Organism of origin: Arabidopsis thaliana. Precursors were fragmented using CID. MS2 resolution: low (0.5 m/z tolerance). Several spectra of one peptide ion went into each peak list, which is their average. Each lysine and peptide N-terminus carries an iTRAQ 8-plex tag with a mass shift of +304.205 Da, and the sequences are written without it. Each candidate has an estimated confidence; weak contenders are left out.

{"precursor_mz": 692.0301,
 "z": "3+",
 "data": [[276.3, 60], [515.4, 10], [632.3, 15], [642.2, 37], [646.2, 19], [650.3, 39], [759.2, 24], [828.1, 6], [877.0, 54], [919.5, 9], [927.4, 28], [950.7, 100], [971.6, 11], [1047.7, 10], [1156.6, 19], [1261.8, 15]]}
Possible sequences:
1. VEANTVEDVYQFVTR 90%
Modifications: only the fixed ones
Elemental formula: C85[13C]7H144N23[15N]O30
Share of listed intensity explained: 59%
Backbone bonds with an ion: 6 of 14
Source protein: Glycine--tRNA ligase, chloroplastic/mitochondrial 2 (EDD1, Q8L785)
Protein positions: 895-909
Residues whose order the peaks leave open: V1-V6, D8-V9, Q11-V13
Interpreted peaks: {"y2": 276.3, "b2-18 or b7-18^2+": 515.4, "y5-18": 632.3, "y5": 650.3, "b14^2+": 950.7, "b7": 1047.7, "y9": 1156.6, "b9": 1261.8}